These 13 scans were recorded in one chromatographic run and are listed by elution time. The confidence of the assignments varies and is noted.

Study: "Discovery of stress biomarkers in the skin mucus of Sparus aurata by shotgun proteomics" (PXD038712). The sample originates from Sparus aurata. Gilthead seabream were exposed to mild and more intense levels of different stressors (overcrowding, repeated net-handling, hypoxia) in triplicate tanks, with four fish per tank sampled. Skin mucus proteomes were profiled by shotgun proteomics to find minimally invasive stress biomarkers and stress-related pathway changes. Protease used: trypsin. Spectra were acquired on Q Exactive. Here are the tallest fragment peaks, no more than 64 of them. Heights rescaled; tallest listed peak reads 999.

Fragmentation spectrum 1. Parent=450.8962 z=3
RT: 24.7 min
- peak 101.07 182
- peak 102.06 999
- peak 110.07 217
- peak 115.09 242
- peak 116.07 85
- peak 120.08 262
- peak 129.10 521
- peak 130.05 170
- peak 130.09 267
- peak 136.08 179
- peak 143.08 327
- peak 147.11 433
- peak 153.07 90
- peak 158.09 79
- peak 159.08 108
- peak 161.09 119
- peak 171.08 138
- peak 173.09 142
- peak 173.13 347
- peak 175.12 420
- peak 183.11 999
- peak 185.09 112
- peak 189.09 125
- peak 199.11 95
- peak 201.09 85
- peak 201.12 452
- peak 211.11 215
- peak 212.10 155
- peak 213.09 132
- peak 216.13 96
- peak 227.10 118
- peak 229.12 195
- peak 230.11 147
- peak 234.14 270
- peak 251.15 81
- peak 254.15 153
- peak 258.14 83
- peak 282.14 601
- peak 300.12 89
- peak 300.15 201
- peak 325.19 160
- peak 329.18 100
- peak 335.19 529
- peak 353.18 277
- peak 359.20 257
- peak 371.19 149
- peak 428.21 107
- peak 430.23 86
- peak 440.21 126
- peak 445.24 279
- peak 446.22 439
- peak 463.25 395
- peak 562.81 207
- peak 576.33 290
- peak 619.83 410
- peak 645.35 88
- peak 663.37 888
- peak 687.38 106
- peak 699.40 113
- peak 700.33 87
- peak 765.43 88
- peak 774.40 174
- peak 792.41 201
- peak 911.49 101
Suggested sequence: EVAASTESLQTSK
Match confidence: 99%
Could also be: none close
Fragment ions:
Imm-Q	101.07
a1	102.06
internal-AA-CO	115.09
y1-H2O	129.10
y1-NH3	130.09
internal-AA	143.08
y1	147.11
internal-AS	159.08
internal-ST-CO	161.09
internal-ST-H2O	171.08
internal-ST	189.09
a2	201.12
b2-H2O	211.11
internal-QT-H2O	212.10
y2-H2O	216.13
b2	229.12
internal-QT	230.11
y2	234.14
b3-H2O	282.14
b3	300.15
internal-SLQ	329.18
y3	335.19
b4-H2O	353.18
b4	371.19
internal-SLQT	430.23
b5-H2O	440.21
y4-H2O	445.24
y4-NH3	446.22
y4	463.25
y5	576.33
y6-H2O	645.35
y6	663.37
y7-H2O	774.40
y7	792.41

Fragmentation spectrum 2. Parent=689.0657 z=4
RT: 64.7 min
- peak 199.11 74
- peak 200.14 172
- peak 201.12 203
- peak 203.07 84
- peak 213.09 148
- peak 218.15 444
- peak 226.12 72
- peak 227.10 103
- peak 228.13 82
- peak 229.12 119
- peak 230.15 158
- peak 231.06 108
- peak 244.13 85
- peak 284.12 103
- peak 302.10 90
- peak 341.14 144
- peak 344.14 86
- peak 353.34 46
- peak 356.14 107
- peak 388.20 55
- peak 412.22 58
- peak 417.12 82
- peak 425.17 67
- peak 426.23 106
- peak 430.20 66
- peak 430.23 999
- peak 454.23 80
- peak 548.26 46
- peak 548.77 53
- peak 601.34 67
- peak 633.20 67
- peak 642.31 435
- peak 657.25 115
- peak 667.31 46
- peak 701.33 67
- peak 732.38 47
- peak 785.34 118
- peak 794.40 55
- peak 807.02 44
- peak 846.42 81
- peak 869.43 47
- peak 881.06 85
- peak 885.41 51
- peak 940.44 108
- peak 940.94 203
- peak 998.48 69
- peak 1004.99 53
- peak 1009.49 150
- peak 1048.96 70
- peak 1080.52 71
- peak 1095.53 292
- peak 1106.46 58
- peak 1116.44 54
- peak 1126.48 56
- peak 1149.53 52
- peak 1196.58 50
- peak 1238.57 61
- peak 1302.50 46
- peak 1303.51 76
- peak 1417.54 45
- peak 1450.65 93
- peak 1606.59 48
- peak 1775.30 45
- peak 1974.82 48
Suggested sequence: IDDADDTKPEEWDKPENIPDPDAK
Match confidence: 90%
Could also be: none close
Fragment ions:
internal-PE-CO	199.11
y2-H2O	200.14
a2	201.12
internal-DD-CO	203.07
internal-PD	213.09
y2	218.15
internal-PE	227.10
internal-NI	228.13
b2	229.12
internal-TK	230.15
internal-DD	231.06
internal-DK	244.13
internal-PDA	284.12
internal-DDA	302.10
internal-PEN	341.14
b3	344.14
internal-PEE	356.14
y4-H2O	412.22
internal-DDAD	417.12
internal-PDPD	425.17
y4	430.23
internal-PENI	454.23
y10(2+)	548.26
y6	642.31
internal-PEEWD	657.25
internal-PEEWDK	785.34
y8	869.43
y16(2+)	940.44
y16(2+)+i	940.94
y9	998.48
y10	1095.53

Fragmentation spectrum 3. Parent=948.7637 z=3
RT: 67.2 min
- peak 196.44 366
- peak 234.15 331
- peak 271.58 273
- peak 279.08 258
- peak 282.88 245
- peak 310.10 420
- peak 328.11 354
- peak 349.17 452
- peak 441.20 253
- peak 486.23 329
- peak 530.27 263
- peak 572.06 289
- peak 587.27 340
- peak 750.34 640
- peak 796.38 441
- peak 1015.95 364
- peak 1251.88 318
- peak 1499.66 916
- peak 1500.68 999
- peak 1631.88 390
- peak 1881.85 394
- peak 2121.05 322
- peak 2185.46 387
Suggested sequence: EDTLQNISTDDLPDSASQTAQQHDSK
Match confidence: 60%
Could also be: another sequence or form [40%]
Fragment ions:
y2	234.15
b3-H2O	328.11
y3	349.17
b4-H2O	441.20
y4	486.23
b5	587.27
y14(2+)	750.34
b7-H2O	796.38
y19(2+)	1015.95
y14	1499.66
y14+i	1500.68

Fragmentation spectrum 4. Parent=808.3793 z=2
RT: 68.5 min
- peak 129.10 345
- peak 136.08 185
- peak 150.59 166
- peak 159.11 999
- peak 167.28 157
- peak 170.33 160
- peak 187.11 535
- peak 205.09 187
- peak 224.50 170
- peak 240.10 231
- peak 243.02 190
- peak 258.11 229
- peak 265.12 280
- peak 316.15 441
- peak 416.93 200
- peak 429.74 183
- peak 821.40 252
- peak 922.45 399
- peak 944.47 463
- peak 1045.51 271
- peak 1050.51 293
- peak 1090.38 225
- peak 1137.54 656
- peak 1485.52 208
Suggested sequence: SVEYSQTTMEEALK
Match confidence: 90%
Could also be: none close
Fragment ions:
y1-H2O	129.10
Imm-Y	136.08
a2	159.11
b2	187.11
b3	316.15
y7	821.40
y8	922.45
y9	1050.51
y10	1137.54

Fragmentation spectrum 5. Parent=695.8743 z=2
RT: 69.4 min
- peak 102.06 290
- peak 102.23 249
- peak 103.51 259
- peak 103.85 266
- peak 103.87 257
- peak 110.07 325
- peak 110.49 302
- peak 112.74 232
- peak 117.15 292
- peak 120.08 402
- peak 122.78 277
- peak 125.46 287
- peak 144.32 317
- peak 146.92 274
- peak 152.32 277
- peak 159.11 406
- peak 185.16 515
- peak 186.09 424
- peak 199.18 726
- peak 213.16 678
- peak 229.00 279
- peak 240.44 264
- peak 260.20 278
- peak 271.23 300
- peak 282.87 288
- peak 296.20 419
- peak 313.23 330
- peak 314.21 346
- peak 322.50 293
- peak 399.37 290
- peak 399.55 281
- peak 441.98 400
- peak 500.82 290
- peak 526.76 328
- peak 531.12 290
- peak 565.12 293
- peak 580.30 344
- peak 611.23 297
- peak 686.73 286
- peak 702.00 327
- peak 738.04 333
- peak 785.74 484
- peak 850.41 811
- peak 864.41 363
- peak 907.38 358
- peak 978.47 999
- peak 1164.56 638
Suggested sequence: LLSVQSENMTLR
Match confidence: 90%
Could also be: none close
Fragment ions:
Imm-E	102.06
a2	199.18
b3-H2O	296.20
b3	314.21
y7	850.41
y8	978.47
y10	1164.56

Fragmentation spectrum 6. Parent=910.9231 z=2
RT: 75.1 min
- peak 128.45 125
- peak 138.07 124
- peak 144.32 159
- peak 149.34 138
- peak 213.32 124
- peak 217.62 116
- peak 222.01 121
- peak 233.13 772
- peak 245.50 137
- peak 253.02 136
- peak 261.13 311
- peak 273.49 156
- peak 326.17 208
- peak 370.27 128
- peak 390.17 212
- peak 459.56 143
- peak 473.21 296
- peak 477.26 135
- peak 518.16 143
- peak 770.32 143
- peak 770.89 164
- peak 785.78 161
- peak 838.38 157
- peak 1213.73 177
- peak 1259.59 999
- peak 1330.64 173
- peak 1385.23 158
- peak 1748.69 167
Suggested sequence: M[Oxidation]IETAPWGDDQATIEK
Match confidence: 90%
Could also be: none close
Fragment ions:
a2	233.13
b2	261.13
b3-CH4SO	326.17
b3	390.17
b4-H2O	473.21
y11	1259.59
y12	1330.64

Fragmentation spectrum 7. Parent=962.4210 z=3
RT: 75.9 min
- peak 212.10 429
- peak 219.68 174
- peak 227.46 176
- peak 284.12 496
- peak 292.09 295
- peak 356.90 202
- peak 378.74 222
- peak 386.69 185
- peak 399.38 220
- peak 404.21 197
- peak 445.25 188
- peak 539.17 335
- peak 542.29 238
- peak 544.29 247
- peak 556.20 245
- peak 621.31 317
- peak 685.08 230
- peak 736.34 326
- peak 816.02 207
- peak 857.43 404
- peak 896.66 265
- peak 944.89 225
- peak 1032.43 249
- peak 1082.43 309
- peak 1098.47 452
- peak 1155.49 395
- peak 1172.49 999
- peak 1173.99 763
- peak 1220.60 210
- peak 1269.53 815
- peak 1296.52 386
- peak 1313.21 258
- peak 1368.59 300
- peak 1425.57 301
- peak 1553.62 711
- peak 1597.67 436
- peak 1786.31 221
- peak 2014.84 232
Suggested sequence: TGLQAAPADLC[Carbamidomethyl]YAGAEDVAC[Carbamidomethyl]DDC[Carbamidomethyl]TGRK
Match confidence: 90%
Could also be: none close
Fragment ions:
internal-PAD	284.12
b6	542.29
y5	621.31
y6	736.34
y9	1082.43
y21(2+)	1172.49
y11	1296.52
y12	1425.57
y14	1553.62

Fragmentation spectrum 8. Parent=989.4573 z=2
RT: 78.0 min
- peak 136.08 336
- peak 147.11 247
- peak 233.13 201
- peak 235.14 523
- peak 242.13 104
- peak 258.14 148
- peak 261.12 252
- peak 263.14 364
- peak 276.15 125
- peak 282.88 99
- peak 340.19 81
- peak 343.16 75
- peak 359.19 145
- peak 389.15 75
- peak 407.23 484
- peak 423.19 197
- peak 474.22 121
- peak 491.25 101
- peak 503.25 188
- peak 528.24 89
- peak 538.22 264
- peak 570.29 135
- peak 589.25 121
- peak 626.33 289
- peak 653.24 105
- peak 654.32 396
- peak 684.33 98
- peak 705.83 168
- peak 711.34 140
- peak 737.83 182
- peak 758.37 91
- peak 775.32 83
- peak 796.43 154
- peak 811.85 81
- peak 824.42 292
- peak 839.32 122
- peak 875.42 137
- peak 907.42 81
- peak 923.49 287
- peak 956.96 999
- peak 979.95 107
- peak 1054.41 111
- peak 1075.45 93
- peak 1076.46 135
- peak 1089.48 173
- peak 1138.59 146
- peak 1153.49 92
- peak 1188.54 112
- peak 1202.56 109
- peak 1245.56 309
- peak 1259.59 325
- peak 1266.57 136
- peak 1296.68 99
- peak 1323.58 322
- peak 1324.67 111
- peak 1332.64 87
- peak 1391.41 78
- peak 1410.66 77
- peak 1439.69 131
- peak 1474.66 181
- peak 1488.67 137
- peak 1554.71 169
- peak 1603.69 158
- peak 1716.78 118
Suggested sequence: YVIDNQGIDSDTSYPYK
Match confidence: 99%
Could also be: none close
Fragment ions:
Imm-Y	136.08
y1	147.11
a2	235.14
b2	263.14
internal-IDN	343.16
y3	407.23
b4	491.25
y4	570.29
y6	758.37
y9	1075.45
y10	1188.54
y11	1245.56
Probable second peptide in the scan: YPIEHGIITNWDDM[Oxidation]EK, 2+, precursor 988.96. Ions: b2 261.12, y2 276.15, y3 423.19, b4 503.25, y4 538.22, y5 653.24, y6 839.32, b8 923.49, y8 1054.41, b10 1138.59, b11 1324.67, b12 1439.69, y12 1474.66, b13 1554.71, y13 1603.69, y14 1716.78

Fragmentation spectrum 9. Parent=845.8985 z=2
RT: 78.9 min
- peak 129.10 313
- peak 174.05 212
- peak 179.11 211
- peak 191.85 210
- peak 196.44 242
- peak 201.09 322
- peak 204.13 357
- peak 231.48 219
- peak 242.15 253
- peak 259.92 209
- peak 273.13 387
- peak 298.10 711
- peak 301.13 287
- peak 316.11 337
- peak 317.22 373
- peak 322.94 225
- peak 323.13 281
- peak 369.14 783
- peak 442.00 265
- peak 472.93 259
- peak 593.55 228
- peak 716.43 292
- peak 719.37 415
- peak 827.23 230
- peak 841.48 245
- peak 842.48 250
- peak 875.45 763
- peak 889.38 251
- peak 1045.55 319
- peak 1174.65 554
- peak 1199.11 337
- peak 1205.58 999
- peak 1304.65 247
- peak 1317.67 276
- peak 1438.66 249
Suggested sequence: EGEAVC[Carbamidomethyl]DDVATQVLGK
Match confidence: 90%
Could also be: none close
Fragment ions:
y1-H2O	129.10
y2	204.13
b3-H2O	298.10
b3	316.11
y3	317.22
b4-H2O	369.14
y7	716.43
y10	1045.55
y11	1205.58
y12	1304.65

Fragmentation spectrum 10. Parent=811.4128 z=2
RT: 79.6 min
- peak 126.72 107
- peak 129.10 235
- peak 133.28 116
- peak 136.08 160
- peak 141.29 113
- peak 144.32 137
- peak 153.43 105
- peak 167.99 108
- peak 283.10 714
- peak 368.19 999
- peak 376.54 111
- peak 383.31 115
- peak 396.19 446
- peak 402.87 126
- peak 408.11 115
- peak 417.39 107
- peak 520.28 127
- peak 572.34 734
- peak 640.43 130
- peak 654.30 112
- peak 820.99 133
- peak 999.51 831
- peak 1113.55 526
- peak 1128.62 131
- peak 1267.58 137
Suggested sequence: [Gln->pyro-Glu]-QGNIINPSQDPQLSK
Match confidence: 90%
Could also be: none close
Fragment ions:
y1-H2O	129.10
b3	283.10
a4	368.19
b4	396.19
y5	572.34
y9	999.51
y10	1113.55

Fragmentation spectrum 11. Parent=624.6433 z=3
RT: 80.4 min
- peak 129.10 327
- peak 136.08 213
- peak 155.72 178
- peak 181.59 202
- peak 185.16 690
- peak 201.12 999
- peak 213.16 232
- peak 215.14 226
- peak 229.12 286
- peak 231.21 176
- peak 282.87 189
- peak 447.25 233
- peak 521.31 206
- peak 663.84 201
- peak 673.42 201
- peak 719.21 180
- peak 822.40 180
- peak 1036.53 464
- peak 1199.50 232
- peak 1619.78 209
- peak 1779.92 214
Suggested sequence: DLVSMHTDGNEIISNVK
Match confidence: 90%
Could also be: none close
Fragment ions:
y1-H2O	129.10
a2	201.12
b2	229.12
y4	447.25
y12(2+)	663.84
y6	673.42
y15(2+)	822.40
b11	1199.50

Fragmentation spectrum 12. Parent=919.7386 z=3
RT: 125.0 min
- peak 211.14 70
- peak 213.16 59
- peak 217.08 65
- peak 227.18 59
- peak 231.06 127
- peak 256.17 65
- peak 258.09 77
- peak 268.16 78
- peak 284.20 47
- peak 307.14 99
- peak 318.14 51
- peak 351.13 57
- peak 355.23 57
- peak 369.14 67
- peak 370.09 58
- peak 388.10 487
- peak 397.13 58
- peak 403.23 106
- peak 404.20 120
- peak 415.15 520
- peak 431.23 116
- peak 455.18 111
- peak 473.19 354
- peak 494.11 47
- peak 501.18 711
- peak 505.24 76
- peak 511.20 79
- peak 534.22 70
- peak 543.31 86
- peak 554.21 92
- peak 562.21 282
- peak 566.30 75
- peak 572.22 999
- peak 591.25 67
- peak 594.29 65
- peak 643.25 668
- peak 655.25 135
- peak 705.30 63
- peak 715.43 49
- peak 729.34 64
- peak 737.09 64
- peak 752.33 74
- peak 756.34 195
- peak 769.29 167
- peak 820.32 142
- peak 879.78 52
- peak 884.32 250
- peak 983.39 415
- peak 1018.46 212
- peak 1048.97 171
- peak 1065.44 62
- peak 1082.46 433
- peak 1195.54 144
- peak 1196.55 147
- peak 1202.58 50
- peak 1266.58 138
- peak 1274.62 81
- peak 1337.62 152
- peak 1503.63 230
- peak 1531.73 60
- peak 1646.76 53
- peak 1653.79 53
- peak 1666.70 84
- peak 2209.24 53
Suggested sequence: [Gln->pyro-Glu]-QSTDFVPLGYYPEEHFTEETPC[Carbamidomethyl]K
Match confidence: 90%
Could also be: none close
Fragment ions:
y2	307.14
b4-H2O	397.13
y3	404.20
b4	415.15
y4	505.24
a5	534.22
b5	562.21
y12(2+)	752.33
y17(2+)	1048.97
y12	1503.63
y13	1666.70

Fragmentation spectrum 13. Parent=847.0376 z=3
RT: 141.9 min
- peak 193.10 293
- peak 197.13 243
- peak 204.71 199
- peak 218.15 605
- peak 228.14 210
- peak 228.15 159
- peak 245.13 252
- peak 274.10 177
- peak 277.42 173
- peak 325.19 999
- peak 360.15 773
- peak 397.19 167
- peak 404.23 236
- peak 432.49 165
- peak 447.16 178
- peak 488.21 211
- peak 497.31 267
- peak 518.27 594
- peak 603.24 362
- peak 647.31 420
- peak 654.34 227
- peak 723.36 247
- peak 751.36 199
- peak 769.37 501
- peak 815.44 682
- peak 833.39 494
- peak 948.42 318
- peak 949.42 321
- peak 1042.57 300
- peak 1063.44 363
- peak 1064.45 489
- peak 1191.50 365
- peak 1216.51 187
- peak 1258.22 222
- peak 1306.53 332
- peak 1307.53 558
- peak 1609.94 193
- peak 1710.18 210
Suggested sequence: GYPVQSIEDPFDQDDWENWAK
Match confidence: 90%
Could also be: none close
Fragment ions:
a2	193.10
y2	218.15
internal-PVQ	325.19
internal-DPF	360.15
y3	404.23
internal-PFDQ	488.21
y4	518.27
internal-PFDQD	603.24
y5	647.31
internal-PVQSIE	654.34
y6	833.39
y7	948.42
y7+i	949.42
y8	1063.44
y9	1191.50
y10	1306.53